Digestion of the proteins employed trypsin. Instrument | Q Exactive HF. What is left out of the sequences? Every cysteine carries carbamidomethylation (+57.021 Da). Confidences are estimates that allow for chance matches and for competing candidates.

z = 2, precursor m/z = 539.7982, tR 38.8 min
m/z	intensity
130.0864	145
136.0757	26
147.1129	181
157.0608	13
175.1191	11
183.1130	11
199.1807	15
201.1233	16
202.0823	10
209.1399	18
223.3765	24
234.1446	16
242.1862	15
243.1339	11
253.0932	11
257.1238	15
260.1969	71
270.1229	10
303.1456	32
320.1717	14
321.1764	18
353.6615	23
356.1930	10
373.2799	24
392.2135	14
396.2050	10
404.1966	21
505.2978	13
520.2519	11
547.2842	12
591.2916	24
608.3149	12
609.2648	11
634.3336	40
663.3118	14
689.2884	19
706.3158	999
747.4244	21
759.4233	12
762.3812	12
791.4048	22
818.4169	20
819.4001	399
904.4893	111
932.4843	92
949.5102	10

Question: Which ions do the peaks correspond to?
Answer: 147.1129 = y1; 260.1969 = y2; 373.2799 = y3; 759.4233 = y7; 320.1717 = b2; 520.2519 = b4; 591.2916 = b5; 706.3158 = b6; 353.6615 = b6^2+; 819.4001 = b7; 932.4843 = b8; 130.0864 = y1-NH3; 242.1862 = y2-H2O; 303.1456 = b2-NH3; 689.2884 = b6-NH3; 791.4048 = a7; 904.4893 = a8; 136.0757 = Imm-Y

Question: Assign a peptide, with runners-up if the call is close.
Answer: YREAADIIK - 99%

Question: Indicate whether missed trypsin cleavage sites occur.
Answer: 1; cleavage was missed after R2.

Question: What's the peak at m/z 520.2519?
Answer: Ion: b4. m/z: 520.2519. Corresponds to the first 4 residues (YREA), charge 1+.